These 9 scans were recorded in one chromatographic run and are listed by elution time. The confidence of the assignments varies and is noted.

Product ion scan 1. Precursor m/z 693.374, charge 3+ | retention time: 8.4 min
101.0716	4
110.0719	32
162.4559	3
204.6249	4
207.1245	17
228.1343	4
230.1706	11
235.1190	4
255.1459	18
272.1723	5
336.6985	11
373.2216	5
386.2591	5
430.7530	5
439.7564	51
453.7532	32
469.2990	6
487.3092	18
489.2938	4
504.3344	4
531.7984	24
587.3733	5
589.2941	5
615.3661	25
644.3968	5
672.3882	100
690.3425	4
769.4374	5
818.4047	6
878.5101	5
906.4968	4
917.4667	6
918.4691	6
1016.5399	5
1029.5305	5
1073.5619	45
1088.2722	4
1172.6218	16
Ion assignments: 101.0716 = immonium Q, 110.0719 = immonium H, 207.1245 = int. PH-CO, 228.1343 = int. VQ, 230.1706 = whole tag, 235.1190 = int. PH, 255.1459 = y2-NH3, 272.1723 = y2, 373.2216 = y3, 386.2591 = b2, 453.7532 = b7(2+), 469.2990 = b3-H2O, 487.3092 = b3, 531.7984 = b9(2+), 587.3733 = a4, 589.2941 = y5, 615.3661 = b4, 644.3968 = a5, 672.3882 = b5, 690.3425 = y6, 769.4374 = b6, 818.4047 = y7, 878.5101 = a7, 906.4968 = b7, 917.4667 = y8, 918.4691 = y8 isotope, 1016.5399 = y9, 1073.5619 = y10, 1172.6218 = y11
Best match: [TMT6plex]-VGTQGPHVGVVQTSETPR - 99%
PTMs: a TMT 6/10/11-plex tag on the N-terminus | Explained intensity: 82% | Backbone bonds with an ion: 14 of 17 | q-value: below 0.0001

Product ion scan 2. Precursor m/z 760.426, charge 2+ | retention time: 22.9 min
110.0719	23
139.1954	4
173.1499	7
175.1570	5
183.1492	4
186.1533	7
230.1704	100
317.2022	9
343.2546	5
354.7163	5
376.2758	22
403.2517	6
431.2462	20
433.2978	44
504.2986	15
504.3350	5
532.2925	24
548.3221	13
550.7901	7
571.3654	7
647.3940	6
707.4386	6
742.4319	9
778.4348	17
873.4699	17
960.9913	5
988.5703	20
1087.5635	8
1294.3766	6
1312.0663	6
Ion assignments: 230.1704 = whole tag, 317.2022 = b1, 376.2758 = y1, 403.2517 = a2, 431.2462 = b2, 433.2978 = y2, 504.2986 = a3, 532.2925 = b3, 548.3221 = y3, 647.3940 = y4, 742.4319 = b5, 778.4348 = y5, 873.4699 = b6, 988.5703 = y7, 1087.5635 = b8
Best match: [TMT6plex]-SNTPIMVDGK[TMT6plex] - 99%
PTMs: a TMT 6/10/11-plex tag on the N-terminus and a TMT 6/10/11-plex tag on K10 | Explained intensity: 76% | Backbone bonds with an ion: 8 of 9 | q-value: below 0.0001

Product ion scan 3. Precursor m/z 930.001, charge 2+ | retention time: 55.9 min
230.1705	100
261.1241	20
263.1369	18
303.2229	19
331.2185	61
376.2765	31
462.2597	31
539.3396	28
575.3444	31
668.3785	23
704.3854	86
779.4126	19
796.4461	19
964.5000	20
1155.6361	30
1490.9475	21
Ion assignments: 230.1705 = whole tag, 261.1241 = int. PY, 303.2229 = a1, 331.2185 = b1, 376.2765 = y1, 462.2597 = b2, 539.3396 = y2, 575.3444 = b3, 668.3785 = y3, 704.3854 = b4, 779.4126 = y4-NH3, 796.4461 = y4, 964.5000 = b6, 1155.6361 = y7
Best match: [TMT6plex]-TMLEPYVQEYK[TMT6plex] - 99%
PTMs: a TMT 6/10/11-plex tag on the N-terminus and a TMT 6/10/11-plex tag on K11 | Explained intensity: 93% | Backbone bonds with an ion: 9 of 10 | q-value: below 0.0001

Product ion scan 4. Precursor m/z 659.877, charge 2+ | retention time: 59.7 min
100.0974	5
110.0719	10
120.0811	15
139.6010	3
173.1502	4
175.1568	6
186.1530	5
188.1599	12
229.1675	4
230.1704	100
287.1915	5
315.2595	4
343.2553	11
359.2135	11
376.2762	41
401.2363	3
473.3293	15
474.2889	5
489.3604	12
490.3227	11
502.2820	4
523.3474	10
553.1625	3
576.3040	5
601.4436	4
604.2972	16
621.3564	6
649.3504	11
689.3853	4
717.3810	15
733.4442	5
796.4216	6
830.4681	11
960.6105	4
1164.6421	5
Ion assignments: 120.0811 = immonium F, 230.1704 = whole tag, 287.1915 = b1, 376.2762 = y1, 401.2363 = b2, 474.2889 = a3, 502.2820 = b3, 523.3474 = y2, 621.3564 = a4, 649.3504 = b4, 796.4216 = b5
Best match: [TMT6plex]-GNTFFFK[TMT6plex] - 99%
PTMs: a TMT 6/10/11-plex tag on the N-terminus and a TMT 6/10/11-plex tag on K7 | Explained intensity: 53% | Backbone bonds with an ion: 6 of 6 | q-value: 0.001

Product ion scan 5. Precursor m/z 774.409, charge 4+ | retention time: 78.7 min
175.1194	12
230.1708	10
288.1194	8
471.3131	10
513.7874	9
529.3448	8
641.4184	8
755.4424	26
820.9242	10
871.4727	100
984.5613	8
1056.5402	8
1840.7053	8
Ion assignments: 175.1194 = y1, 230.1708 = whole tag, 288.1194 = int. TGE, 471.3131 = b2, 513.7874 = y9(2+), 529.3448 = y5, 641.4184 = b4, 755.4424 = y7, 871.4727 = b6, 984.5613 = b7
Best match: [TMT6plex]-IQGLDDITGEALIQQEDDRPEALVAR - 90%
PTMs: a TMT 6/10/11-plex tag on the N-terminus | Explained intensity: 88% | Backbone bonds with an ion: 8 of 25 | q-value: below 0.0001

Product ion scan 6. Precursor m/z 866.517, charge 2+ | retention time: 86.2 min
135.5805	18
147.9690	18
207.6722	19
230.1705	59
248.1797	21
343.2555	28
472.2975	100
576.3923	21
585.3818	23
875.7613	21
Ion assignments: 230.1705 = whole tag, 343.2555 = b1, 472.2975 = b2, 576.3923 = y3, 585.3818 = b3
Best match: [TMT6plex]-LELPMTEIVTK[TMT6plex] - 90%
PTMs: a TMT 6/10/11-plex tag on the N-terminus and a TMT 6/10/11-plex tag on K11 | Explained intensity: 71% | Backbone bonds with an ion: 4 of 10 | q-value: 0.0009

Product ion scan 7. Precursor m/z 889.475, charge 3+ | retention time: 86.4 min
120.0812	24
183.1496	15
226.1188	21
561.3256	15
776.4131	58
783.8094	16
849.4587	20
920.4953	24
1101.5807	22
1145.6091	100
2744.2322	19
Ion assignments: 120.0812 = immonium F, 226.1188 = int. PQ, 561.3256 = b3, 776.4131 = b5, 849.4587 = y9, 920.4953 = y10, 1145.6091 = y12
Best match: [TMT6plex]-APYSQFTSTPLVPQAFGAAVTAGR - 60%

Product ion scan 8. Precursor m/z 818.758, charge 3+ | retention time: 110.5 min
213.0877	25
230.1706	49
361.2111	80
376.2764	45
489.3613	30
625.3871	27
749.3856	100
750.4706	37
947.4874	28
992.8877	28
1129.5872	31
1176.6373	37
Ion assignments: 213.0877 = int. PD, 230.1706 = whole tag, 361.2111 = b1, 376.2764 = y1, 489.3613 = y2, 749.3856 = b5, 750.4706 = y4, 947.4874 = b7, 1129.5872 = b9-H2O, 1176.6373 = y8
Best match: [TMT6plex]-MPFSGPTISMPDVDFNLK[TMT6plex] - 90%
PTMs: a TMT 6/10/11-plex tag on the N-terminus and a TMT 6/10/11-plex tag on K18 | Explained intensity: 89% | Backbone bonds with an ion: 7 of 17 | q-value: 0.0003

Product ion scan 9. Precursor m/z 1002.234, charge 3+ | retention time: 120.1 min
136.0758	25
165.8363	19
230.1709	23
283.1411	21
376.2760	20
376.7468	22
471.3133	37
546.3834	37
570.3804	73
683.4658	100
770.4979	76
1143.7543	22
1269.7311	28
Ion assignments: 136.0758 = immonium Y, 230.1709 = whole tag, 283.1411 = int. PGQ, 376.2760 = y1, 471.3133 = b3, 546.3834 = y3, 570.3804 = b4, 683.4658 = b5, 770.4979 = b6, 1269.7311 = y10
Best match: [TMT6plex]-VAAVISPSLFYIMNPGQVNVEGLK[TMT6plex] - 90%
PTMs: a TMT 6/10/11-plex tag on the N-terminus and a TMT 6/10/11-plex tag on K24 | Explained intensity: 88% | Backbone bonds with an ion: 7 of 23 | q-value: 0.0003

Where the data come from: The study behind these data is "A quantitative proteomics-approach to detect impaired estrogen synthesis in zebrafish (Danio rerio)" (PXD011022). Species of origin: Danio rerio. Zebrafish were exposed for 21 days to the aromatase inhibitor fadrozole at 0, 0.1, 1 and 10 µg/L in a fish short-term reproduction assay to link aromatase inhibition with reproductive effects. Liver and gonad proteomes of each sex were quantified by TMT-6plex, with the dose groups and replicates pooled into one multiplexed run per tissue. Experimental condition: material: testis; time: 21 days exposure. Enzyme: trypsin. Acquired on Q Exactive.